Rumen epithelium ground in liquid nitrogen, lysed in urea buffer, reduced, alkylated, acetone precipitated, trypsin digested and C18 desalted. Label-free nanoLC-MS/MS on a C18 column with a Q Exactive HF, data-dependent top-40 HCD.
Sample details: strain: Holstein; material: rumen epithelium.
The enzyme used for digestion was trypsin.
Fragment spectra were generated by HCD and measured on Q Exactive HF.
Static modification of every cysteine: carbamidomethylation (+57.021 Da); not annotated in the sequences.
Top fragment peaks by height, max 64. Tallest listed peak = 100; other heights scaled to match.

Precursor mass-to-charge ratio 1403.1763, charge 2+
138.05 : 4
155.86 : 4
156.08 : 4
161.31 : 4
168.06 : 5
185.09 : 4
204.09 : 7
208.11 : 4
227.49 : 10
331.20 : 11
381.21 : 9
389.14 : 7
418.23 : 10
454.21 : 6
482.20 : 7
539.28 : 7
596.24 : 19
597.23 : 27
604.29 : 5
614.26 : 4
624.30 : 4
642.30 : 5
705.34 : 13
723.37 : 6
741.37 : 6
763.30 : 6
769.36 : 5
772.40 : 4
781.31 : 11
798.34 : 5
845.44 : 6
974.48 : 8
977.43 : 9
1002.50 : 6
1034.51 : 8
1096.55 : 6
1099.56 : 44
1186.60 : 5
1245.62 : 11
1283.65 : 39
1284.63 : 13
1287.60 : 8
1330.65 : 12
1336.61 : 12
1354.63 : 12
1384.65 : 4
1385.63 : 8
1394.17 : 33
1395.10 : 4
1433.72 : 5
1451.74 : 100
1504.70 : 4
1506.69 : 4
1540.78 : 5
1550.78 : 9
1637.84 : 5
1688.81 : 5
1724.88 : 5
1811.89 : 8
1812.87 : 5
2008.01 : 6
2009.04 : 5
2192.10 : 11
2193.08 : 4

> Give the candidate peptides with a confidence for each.
QPSWDPSPVSSSVPAPSPPSITADSPSK, very high

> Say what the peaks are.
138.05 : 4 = n/a
155.86 : 4 = n/a
156.08 : 4 = n/a
161.31 : 4 = n/a
168.06 : 5 = n/a
185.09 : 4 = int PS
204.09 : 7 = n/a
208.11 : 4 = b2-H2O
227.49 : 10 = n/a
331.20 : 11 = y3
381.21 : 9 = n/a
389.14 : 7 = n/a
418.23 : 10 = y4
454.21 : 6 = n/a
482.20 : 7 = b4-NH3
539.28 : 7 = n/a
596.24 : 19 = b5-H2O
597.23 : 27 = b5-NH3
604.29 : 5 = y6
614.26 : 4 = b5
624.30 : 4 = n/a
642.30 : 5 = n/a
705.34 : 13 = y7
723.37 : 6 = n/a
741.37 : 6 = n/a
763.30 : 6 = n/a
769.36 : 5 = n/a
772.40 : 4 = n/a
781.31 : 11 = b7-NH3
798.34 : 5 = b7
845.44 : 6 = n/a
974.48 : 8 = n/a
977.43 : 9 = b9-NH3
1002.50 : 6 = y10
1034.51 : 8 = n/a
1096.55 : 6 = y23++
1099.56 : 44 = y11
1186.60 : 5 = y12
1245.62 : 11 = n/a
1283.65 : 39 = y13
1284.63 : 13 = n/a
1287.60 : 8 = n/a
1330.65 : 12 = y27-NH3++
1336.61 : 12 = b13-H2O
1354.63 : 12 = b13
1384.65 : 4 = n/a
1385.63 : 8 = n/a
1394.17 : 33 = parent-H2O++
1395.10 : 4 = n/a
1433.72 : 5 = y15-H2O
1451.74 : 100 = y15
1504.70 : 4 = b15-H2O
1506.69 : 4 = n/a
1540.78 : 5 = n/a
1550.78 : 9 = y16
1637.84 : 5 = y17
1688.81 : 5 = b17-H2O
1724.88 : 5 = y18
1811.89 : 8 = y19
1812.87 : 5 = n/a
2008.01 : 6 = y21
2009.04 : 5 = n/a
2192.10 : 11 = y23
2193.08 : 4 = n/a

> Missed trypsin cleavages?
No missed cleavages.

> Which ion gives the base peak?
The signal at m/z 1451.74 corresponds to y15, namely the last 15 residues (PAPSPPSITADSPSK), charge 1+.

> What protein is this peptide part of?
Reticulon (RTN4, F1N405), residues 111 to 138.

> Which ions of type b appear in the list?
b5, b7 and b13.